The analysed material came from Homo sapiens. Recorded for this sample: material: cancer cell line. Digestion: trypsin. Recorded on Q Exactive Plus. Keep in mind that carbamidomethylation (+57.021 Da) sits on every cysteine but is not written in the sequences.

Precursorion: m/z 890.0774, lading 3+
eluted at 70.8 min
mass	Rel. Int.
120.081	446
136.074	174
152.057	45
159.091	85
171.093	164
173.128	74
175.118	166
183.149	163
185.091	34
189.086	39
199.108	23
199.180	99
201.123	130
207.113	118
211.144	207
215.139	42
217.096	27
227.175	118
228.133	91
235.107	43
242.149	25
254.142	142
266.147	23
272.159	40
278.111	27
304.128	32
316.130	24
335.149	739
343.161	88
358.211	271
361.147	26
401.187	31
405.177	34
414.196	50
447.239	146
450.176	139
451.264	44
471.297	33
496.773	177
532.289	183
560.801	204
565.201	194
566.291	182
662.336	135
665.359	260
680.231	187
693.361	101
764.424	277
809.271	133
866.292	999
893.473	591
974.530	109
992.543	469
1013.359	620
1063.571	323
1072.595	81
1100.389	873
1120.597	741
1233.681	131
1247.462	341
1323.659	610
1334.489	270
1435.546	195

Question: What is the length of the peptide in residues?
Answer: Peptide length = 24 residues.

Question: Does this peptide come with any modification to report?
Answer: No, none.

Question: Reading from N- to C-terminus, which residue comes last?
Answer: Arginine, written R.

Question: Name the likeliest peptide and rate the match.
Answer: SILHDVVEVAGLTSFSFGEDDDCR
Estimated probability: 99%

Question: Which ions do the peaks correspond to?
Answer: 120.081 (immonium F) | 173.128 (a2) | 175.118 (y1) | 189.086 (internal TS) | 199.180 (internal IL-CO) | 201.123 (b2) | 207.113 (internal SF-CO) | 215.139 (internal LT) | 217.096 (internal SF-H2O) | 227.175 (internal IL) | 228.133 (internal VAG) | 235.107 (internal SF) | 242.149 (internal AGL) | 272.159 (internal GLT) | 335.149 (y2) | 447.239 (b8++) | 450.176 (y3) | 451.264 (b4) | 496.773 (b9++) | 532.289 (b10++) | 560.801 (b11++) | 565.201 (y4) | 566.291 (b5) | 665.359 (b6) | 680.231 (y5) | 764.424 (b7) | 809.271 (y6) | 866.292 (y7) | 893.473 (b8) | 974.530 (b9-H2O) | 992.543 (b9) | 1013.359 (y8) | 1063.571 (b10) | 1100.389 (y9) | 1120.597 (b11) | 1233.681 (b12) | 1247.462 (y10) | 1334.489 (y11) | 1435.546 (y12)

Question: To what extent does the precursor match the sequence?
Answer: Using the theoretical m/z of 890.0780, one obtains an error of -0.7 ppm.

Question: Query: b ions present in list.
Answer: b2, b4, b5, b6, b7, b8, b9, b10, b11 and b12.

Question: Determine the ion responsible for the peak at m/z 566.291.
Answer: The annotation at m/z 566.291 is b5, which stands for the first 5 residues (SILHD), charge 1+.